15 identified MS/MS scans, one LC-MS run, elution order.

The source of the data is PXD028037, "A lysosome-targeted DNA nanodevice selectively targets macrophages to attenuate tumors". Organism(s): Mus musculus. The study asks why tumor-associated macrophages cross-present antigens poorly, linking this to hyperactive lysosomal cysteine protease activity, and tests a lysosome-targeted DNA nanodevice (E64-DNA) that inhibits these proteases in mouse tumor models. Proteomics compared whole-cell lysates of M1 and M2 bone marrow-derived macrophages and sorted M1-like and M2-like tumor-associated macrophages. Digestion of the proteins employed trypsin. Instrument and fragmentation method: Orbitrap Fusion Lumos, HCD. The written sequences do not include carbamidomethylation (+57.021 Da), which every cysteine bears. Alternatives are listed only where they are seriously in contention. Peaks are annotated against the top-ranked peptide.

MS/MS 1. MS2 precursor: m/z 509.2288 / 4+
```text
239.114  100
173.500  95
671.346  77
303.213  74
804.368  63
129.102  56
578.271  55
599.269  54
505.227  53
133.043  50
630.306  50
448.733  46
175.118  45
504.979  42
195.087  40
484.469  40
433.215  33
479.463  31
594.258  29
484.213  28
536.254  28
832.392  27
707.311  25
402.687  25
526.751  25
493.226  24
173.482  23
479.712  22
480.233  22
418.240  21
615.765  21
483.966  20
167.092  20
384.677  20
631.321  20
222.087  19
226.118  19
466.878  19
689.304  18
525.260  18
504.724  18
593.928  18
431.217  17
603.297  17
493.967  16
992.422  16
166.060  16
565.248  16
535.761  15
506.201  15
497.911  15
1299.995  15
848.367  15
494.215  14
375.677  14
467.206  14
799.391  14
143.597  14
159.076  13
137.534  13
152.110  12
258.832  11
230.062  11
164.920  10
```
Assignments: y1+ 175.118 | y2+ 303.213 | y2++ 152.110 | y3+ 418.240 | y4+ 578.271 | y5+ 707.311 | y6+ 804.368 | y6++ 402.687 | y14+++ 599.269 | y15++++ 483.966 | b2+ 239.114 | b9++ 535.761 | b10++ 615.765 | y2-NH3++ 143.597 | y5-H2O+ 689.304 | b9-H2O++ 526.751 | precursor-H2O++++ 504.724 | immonium C(cam) 133.043 | y15++++ 13C 484.213 | precursor-H2O++++ 13C 504.979 | precursor-H2O++++ 13C2 505.227
Peptide call: THTGERPYQCPECDKR
Estimated confidence: 0.99
Not ruled out: none close
Error: +0.9 ppm
Cleavages seen: 9 of 15
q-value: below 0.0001
Observed mass: 2032.886 Da

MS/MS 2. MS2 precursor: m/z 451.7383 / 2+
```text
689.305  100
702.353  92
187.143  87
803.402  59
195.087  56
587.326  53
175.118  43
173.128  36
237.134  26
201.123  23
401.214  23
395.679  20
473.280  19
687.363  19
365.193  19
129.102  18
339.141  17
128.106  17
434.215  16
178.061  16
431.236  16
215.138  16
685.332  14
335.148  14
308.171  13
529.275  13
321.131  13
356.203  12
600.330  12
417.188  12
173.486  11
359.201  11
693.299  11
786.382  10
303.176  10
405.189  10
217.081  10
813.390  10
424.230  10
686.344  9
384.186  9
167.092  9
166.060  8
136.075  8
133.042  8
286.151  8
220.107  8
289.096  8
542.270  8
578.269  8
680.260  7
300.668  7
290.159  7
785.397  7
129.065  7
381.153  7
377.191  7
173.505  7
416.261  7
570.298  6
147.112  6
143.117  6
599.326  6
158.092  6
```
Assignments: y1+ 175.118 | y2+ 303.176 | y3+ 416.261 | y4+ 473.280 | y5+ 587.326 | y6+ 702.353 | y7+ 803.402 | b2+ 201.123 | y1-NH3+ 158.092 | y2-NH3+ 286.151 | y5-NH3+ 570.298 | y6-NH3+ 685.332 | y7-H2O+ 785.397 | y7-NH3+ 786.382 | a2+ 173.128
Peptide call: VTDNGLQR
Estimated confidence: 0.99
Not ruled out: none close
Error: +0.3 ppm
Cleavages seen: 7 of 7
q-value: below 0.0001
Observed mass: 901.462 Da

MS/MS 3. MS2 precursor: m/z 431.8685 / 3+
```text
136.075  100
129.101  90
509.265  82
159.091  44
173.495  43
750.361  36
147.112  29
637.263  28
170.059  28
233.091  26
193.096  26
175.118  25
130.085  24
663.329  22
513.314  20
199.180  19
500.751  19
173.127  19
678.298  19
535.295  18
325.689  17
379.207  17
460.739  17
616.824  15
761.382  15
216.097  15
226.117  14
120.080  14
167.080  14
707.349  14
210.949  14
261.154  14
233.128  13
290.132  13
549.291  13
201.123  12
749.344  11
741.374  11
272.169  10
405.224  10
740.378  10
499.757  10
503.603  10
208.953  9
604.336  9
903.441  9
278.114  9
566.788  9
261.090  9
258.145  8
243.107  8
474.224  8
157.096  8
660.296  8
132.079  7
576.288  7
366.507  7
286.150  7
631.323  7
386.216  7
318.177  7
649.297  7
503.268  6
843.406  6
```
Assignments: y1+ 147.112 | y6+ 761.382 | y7++ 474.224 | b2+ 216.097 | y1-H2O+ 129.101 | y1-NH3+ 130.085 | y2-H2O+ 258.145 | immonium W 159.091
Peptide call: SQMWNENKEK
Estimated confidence: 0.90
Not ruled out: none close
Error: +1.3 ppm
Cleavages seen: 4 of 9
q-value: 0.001
Observed mass: 1292.584 Da

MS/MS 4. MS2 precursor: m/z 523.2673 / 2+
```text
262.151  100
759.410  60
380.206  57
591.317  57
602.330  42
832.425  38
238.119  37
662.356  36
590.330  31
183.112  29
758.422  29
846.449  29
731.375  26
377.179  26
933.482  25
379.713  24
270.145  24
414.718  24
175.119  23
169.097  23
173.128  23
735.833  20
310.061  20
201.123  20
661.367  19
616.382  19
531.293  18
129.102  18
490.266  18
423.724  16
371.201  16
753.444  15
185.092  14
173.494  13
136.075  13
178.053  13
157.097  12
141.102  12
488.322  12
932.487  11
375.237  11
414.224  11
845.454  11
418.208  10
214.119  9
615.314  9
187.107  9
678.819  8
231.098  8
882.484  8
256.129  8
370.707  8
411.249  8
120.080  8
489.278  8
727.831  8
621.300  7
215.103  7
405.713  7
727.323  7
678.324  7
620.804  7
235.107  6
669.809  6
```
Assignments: y1+ 175.119 | y3+ 418.208 | y4+ 531.293 | y5+ 602.330 | y6+ 731.375 | y7+ 832.425 | b3+ 214.119
Peptide call: GGVTEALNER
Estimated confidence: 0.90
Not ruled out: none close
Error: +0.1 ppm
Cleavages seen: 6 of 9
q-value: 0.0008
Observed mass: 1044.520 Da

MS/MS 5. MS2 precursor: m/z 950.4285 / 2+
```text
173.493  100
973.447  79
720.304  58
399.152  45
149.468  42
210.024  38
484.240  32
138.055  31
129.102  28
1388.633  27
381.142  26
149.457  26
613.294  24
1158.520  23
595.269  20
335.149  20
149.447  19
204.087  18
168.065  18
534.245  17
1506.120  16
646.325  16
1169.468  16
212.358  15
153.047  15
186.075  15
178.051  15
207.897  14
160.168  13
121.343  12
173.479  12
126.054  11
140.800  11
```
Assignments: y4+ 534.245 | y6+ 720.304 | y9+ 973.447 | y11+ 1158.520 | y13+ 1388.633 | b4+ 399.152 | b6+ 613.294 | y1-H2O+ 129.102 | b4-H2O+ 381.142 | b6-H2O+ 595.269
Peptide call: (-17.03)-QETGITEGQGPVGEEEEK
Estimated confidence: 0.90
Not ruled out: none close
Error: +2.3 ppm
Cleavages seen: 7 of 17
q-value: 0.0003
Observed mass: 1898.842 Da

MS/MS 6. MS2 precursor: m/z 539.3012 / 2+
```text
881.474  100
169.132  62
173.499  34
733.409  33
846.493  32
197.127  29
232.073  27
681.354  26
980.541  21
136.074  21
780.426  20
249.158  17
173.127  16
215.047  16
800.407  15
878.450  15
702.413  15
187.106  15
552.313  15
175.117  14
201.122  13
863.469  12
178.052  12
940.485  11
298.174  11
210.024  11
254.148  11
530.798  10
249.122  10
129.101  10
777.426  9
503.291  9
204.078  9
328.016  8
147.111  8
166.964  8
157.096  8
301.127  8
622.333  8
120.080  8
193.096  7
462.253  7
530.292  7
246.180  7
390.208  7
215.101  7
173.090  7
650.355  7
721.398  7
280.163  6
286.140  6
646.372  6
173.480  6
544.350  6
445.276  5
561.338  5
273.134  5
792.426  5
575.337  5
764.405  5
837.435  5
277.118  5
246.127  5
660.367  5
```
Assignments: y1+ 147.111 | y2+ 246.180 | y4+ 445.276 | y5+ 544.350 | y7+ 702.413 | b2+ 277.118 | y1-H2O+ 129.101 | a2+ 249.122 | precursor-H2O++ 530.292 | precursor-NH3++ 530.798 | immonium F 120.080
Peptide call: EFVSAVAQVK
Estimated confidence: 0.90
Not ruled out: none close
Error: +1.1 ppm
Cleavages seen: 6 of 9
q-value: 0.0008
Observed mass: 1076.588 Da

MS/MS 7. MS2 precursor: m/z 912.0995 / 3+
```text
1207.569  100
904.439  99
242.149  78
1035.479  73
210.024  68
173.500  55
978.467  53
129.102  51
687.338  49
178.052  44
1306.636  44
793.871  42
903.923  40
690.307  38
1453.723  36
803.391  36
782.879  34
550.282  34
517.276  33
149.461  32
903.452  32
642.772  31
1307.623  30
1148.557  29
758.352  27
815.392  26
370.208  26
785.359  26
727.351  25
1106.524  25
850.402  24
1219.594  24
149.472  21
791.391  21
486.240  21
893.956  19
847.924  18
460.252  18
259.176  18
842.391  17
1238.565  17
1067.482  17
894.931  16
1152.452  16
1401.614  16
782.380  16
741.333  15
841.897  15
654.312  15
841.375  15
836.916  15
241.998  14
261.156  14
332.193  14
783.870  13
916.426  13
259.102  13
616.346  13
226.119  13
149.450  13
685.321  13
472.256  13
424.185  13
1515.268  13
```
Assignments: y2+ 261.156 | y3+ 332.193 | y4+ 460.252 | y6+ 690.307 | y7+ 803.391 | y8+ 904.439 | y9+ 1035.479 | y10+ 1148.557 | y11+ 1219.594 | b14++ 758.352 | b15++ 793.871 | y1-H2O+ 129.102 | b6-NH3+ 654.312 | b13-NH3++ 685.321 | b15-NH3++ 785.359 | b16-NH3++ 841.897 | NGS internal 259.102
Peptide call: KVEEANKAEENGSEALMTLDDQANK
Estimated confidence: 0.90
Not ruled out: none close
Error: +0.1 ppm
Cleavages seen: 9 of 24
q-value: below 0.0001
Observed mass: 2733.277 Da
Probably mixed in: GAIQFVTQYQHSSTQK [z=2] - b3+ 242.149 | b4+ 370.208 | b5+ 517.276 | y5+ 550.282 | b6+ 616.346 | y6+ 687.338 | y8+ 978.467 | y9+ 1106.524 | y10+ 1207.569 | y11+ 1306.636

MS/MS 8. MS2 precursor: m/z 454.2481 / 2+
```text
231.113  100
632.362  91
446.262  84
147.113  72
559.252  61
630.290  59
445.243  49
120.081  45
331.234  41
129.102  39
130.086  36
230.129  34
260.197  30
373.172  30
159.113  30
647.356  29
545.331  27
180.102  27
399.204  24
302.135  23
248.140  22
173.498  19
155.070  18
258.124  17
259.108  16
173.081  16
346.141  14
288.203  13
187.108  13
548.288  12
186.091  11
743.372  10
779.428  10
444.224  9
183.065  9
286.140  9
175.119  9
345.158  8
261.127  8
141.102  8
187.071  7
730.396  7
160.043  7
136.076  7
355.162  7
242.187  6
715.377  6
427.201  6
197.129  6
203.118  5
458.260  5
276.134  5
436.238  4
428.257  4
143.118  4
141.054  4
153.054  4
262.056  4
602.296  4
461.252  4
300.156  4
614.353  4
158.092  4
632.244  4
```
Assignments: y1+ 147.113 | y2+ 260.197 | y3+ 331.234 | y4+ 446.262 | y5+ 545.331 | y6+ 632.362 | y7+ 779.428 | b2+ 276.134 | y1-H2O+ 129.102 | y1-NH3+ 130.086 | y2-H2O+ 242.187 | y6-H2O+ 614.353 | b2-H2O+ 258.124 | b2-NH3+ 259.108 | b3-H2O+ 345.158 | b3-NH3+ 346.141 | b4-H2O+ 444.224 | b5-H2O+ 559.252 | b6-H2O+ 630.290 | b7-H2O+ 743.372 | a2+ 248.140 | precursor-H2O++ 445.243 | SV-CO internal 159.113 | DA internal 187.071 | SV internal 187.108 | VDA internal 286.140 | DAL internal 300.156 | SVD internal 302.135 | SVDA internal 373.172 | immonium F 120.081
Peptide call: QFSVDALK
Estimated confidence: 0.99
Not ruled out: none close
Error: +0.6 ppm
Cleavages seen: 7 of 7
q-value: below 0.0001
Observed mass: 906.482 Da

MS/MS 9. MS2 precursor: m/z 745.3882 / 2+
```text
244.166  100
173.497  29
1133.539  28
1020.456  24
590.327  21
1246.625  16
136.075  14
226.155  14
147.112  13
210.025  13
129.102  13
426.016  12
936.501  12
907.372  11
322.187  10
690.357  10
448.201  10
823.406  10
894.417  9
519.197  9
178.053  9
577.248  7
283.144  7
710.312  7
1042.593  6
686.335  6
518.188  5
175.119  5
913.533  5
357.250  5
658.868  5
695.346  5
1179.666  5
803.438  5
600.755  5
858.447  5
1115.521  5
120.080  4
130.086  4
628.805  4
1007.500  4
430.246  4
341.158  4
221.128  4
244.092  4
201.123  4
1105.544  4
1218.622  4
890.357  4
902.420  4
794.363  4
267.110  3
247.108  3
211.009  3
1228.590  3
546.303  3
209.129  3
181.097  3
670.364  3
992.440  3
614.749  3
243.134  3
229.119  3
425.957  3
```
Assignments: y1+ 147.112 | y2+ 244.166 | y3+ 357.250 | y8+ 913.533 | y9+ 1042.593 | y10+ 1179.666 | y10++ 590.327 | b3+ 448.201 | b4+ 577.248 | b7+ 907.372 | b8+ 1020.456 | b9+ 1133.539 | b10+ 1246.625 | y1-NH3+ 130.086 | b7-NH3+ 890.357 | b9-H2O+ 1115.521 | b10-H2O+ 1228.590 | a2+ 283.144 | a9+ 1105.544 | a10+ 1218.622 | EL internal 243.134 | HE internal 267.110 | immonium F 120.080 | immonium Y 136.075
Peptide call: YFHENSELLIPK
Estimated confidence: 0.99
Not ruled out: none close
Error: +0.4 ppm
Cleavages seen: 8 of 11
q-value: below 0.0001
Observed mass: 1488.762 Da

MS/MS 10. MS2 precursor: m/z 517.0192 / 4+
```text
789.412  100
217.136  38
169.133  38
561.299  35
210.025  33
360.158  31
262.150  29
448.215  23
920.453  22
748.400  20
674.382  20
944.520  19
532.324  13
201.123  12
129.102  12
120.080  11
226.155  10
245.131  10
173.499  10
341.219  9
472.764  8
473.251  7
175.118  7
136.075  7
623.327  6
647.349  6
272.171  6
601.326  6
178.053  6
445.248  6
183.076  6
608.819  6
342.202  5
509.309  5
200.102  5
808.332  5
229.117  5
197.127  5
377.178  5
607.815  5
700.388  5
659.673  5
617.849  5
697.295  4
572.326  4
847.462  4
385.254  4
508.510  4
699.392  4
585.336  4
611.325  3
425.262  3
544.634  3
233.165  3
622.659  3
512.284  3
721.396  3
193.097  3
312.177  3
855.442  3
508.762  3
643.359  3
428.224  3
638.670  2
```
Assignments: y1+ 175.118 | y2+ 272.171 | y3+ 385.254 | y4+ 532.324 | y5+ 647.349 | y6+ 748.400 | y7+ 847.462 | y8+ 944.520 | y8++ 472.764 | y10++ 585.336 | y12++ 699.392 | y13+++ 512.284 | y14+++ 544.634 | y16+++ 622.659 | b2+ 200.102 | b2-NH3+ 183.076 | immonium F 120.080
Peptide call: AQM(+15.99)SPHDIPKPVTDFLPR
Estimated confidence: 0.99
Not ruled out: none close
Error: +0.7 ppm
Cleavages seen: 13 of 17
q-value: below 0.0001
Observed mass: 2064.048 Da
Probably mixed in: LMDLLADSR [z=2] - b2+ 245.131 | y2+ 262.150 | b3+ 360.158 | y3+ 377.178 | y4+ 448.215 | y5+ 561.299 | y6+ 674.382 | y7+ 789.412 | y8+ 920.453

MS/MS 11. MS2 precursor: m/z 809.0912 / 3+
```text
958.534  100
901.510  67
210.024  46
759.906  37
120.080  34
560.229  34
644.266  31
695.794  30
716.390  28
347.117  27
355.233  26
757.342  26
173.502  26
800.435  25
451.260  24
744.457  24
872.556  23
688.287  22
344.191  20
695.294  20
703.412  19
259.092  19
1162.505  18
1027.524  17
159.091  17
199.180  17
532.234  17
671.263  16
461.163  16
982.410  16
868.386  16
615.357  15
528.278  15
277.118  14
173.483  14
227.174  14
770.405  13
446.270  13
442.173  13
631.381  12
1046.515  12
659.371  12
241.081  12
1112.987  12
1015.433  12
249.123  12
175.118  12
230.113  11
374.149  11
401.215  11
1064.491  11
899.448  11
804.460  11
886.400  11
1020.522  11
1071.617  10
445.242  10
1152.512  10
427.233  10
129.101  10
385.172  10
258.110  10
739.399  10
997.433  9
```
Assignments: y1+ 175.118 | y4+ 446.270 | y7+ 703.412 | y8+ 804.460 | y9+ 901.510 | y9++ 451.260 | y10+ 958.534 | y11+ 1071.617 | b2+ 227.174 | b3+ 355.233 | b7+ 739.399 | y19-H2O++ 899.448 | a2+ 199.180 | PGTE internal 385.172
Peptide call: LLQPGTEPDSGTGTLGPTGSLGTLR
Estimated confidence: 0.90
Not ruled out: none close
Error: +0.9 ppm
Cleavages seen: 10 of 24
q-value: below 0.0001
Observed mass: 2424.252 Da

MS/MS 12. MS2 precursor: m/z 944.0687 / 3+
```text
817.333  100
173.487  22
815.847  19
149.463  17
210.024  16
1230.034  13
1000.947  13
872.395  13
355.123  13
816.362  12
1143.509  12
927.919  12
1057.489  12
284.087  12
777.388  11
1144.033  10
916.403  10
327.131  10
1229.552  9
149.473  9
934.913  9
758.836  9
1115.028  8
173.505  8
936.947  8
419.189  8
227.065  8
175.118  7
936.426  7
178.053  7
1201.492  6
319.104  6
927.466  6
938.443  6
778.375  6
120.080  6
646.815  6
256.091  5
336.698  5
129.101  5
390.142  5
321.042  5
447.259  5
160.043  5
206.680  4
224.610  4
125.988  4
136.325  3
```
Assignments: y1+ 175.118 | y3+ 419.189 | y7+ 817.333 | y8+ 916.403 | y14++ 815.847 | y15++ 872.395 | y16++ 936.426 | y17++ 1000.947 | y18++ 1057.489 | y20++ 1143.509 | y16-NH3++ 927.919 | b2-H2O+ 227.065 | b3-H2O+ 284.087 | b4-H2O+ 355.123 | immonium F 120.080
Peptide call: EDGAGDGDLEQIDFIDSHVPGEDEDR
Estimated confidence: 0.90
Not ruled out: none close
Error: -0.2 ppm
Cleavages seen: 10 of 25
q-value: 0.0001
Observed mass: 2829.184 Da

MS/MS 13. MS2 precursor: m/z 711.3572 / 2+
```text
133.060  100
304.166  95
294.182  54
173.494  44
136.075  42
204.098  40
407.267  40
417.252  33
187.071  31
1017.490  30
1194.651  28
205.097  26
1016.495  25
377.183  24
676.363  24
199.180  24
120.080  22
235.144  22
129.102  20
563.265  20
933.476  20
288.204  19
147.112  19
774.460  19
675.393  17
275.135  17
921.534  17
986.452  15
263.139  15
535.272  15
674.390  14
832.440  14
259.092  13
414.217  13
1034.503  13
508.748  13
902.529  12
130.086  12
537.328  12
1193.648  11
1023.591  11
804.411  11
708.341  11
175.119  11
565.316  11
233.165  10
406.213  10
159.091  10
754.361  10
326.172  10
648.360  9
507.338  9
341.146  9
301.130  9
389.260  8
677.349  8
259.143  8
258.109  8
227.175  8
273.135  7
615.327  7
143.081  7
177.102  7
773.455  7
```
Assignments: y1+ 175.119 | y2+ 288.204 | y7+ 832.440 | y8+ 933.476 | b3+ 326.172 | immonium Y 136.075
Peptide call: (-17.03)-QTLYTCLDVGLR
Estimated confidence: 0.90
Not ruled out: none close
Error: -1.5 ppm
Cleavages seen: 5 of 11
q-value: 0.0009
Observed mass: 1420.700 Da

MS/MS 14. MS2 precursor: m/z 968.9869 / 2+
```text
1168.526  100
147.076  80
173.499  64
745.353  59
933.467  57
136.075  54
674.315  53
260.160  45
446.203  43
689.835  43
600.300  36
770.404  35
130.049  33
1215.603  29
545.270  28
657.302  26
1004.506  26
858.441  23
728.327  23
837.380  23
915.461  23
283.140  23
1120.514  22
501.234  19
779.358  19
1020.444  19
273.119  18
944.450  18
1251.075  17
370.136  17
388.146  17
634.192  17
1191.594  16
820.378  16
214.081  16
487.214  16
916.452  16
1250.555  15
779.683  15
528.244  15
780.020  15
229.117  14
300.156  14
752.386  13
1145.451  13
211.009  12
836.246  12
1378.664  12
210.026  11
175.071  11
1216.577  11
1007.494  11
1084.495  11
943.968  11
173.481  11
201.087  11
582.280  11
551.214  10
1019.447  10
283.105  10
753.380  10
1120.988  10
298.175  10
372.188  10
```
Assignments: y1+ 147.076 | y2+ 260.160 | y9+ 1004.506 | b2+ 229.117 | b5+ 501.234 | b6+ 600.300 | b8+ 770.404 | b9+ 933.467 | b12+ 1215.603 | b13+ 1378.664 | y1-NH3+ 130.049 | b8-H2O+ 752.386 | b8-NH3+ 753.380 | b9-H2O+ 915.461 | b9-NH3+ 916.452 | SGQ internal 273.119 | PAN internal 283.140 | VEA internal 300.156 | SGQV internal 372.188 | DSGQ internal 388.146 | YPAN internal 446.203 | PANYV internal 545.270 | PANYVE internal 674.315 | immonium Y 136.075
Peptide call: LDSGQVGLYPANYVEAIQ
Estimated confidence: 0.99
Not ruled out: none close
Error: +0.7 ppm
Cleavages seen: 9 of 17
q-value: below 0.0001
Observed mass: 1935.959 Da

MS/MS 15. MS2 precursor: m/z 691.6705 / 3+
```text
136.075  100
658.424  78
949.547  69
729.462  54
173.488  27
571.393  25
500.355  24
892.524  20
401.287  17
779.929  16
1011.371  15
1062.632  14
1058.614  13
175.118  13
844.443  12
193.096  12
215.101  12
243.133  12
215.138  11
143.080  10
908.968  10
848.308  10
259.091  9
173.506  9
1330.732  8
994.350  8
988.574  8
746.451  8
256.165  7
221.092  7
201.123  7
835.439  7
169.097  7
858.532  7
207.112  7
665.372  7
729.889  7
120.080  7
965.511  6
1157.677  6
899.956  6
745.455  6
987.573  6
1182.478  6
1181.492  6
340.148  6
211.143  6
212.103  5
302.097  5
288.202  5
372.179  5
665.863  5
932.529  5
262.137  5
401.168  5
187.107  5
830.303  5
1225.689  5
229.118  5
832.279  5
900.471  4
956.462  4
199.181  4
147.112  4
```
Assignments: y1+ 175.118 | y2+ 288.202 | y3+ 401.287 | y4+ 500.355 | y5+ 571.393 | y6+ 658.424 | y7+ 729.462 | y8+ 892.524 | y9+ 949.547 | y10+ 1062.632 | y11+ 1225.689 | b2+ 215.101 | b8+ 848.308 | b9+ 1011.371 | b8-H2O+ 830.303 | b9-NH3+ 994.350 | a2+ 187.107 | GY-CO internal 193.096 | GY internal 221.092 | immonium Y 136.075
Peptide call: VDSDMNDAYLGYASAVILR
Estimated confidence: 0.99
Not ruled out: none close
Error: +0.6 ppm
Cleavages seen: 12 of 18
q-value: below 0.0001
Observed mass: 2071.990 Da